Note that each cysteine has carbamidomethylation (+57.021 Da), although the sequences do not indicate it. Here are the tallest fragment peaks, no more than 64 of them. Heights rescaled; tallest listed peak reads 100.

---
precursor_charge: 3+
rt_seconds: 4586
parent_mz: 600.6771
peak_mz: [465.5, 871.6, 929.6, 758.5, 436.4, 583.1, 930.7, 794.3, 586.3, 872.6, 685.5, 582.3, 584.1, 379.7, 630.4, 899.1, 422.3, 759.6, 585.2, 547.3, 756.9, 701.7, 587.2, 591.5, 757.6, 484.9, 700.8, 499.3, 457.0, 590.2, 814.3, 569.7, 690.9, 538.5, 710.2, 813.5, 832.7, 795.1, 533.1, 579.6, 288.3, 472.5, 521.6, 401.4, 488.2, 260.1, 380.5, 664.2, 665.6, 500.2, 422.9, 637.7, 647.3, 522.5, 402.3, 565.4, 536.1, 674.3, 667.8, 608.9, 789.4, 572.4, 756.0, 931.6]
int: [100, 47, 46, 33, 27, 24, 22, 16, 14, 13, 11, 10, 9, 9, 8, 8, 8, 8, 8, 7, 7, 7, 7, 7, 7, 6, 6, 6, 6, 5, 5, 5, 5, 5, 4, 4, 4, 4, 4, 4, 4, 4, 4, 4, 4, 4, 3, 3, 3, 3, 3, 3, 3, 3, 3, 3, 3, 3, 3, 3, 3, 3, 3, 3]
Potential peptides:
* RGWVMQLPFVNALLR (very strong)
PTMs: none | Elemental formula: C84H134N24O18S | Monoisotopic mass: 1799.0029 Da | Share of listed intensity explained: 61% | Protein's organism: Trypanosoma brucei | Residues the ladder does not order: R1-G2, W3-V4, V10-N11, L14-R15
Interpreted peaks:
y8++	465.5
b7	871.6
y8	929.6
b6	758.5
b7++	436.4
y8 13C	930.7
y13++	794.3
y5 or y10++	586.3
b7 13C	872.6
y6	685.5
b6++	379.7
b5	630.4
b6 13C	759.6
b4	499.3
y7	832.7
y2	288.3
y4	472.5
y3	401.4

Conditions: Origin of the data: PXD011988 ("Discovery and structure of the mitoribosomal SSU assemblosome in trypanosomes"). Source organism: Trypanosoma brucei brucei TREU927. Recorded for this sample: strain: TREU927; material: affinity-purified mitoribosomal small subunit assembly intermediate. Enzymatic digestion was performed using trypsin. The mass spectrometer used for acquisition was LTQ Orbitrap Elite. Low-resolution MS/MS; allow 0.5 m/z on fragment masses.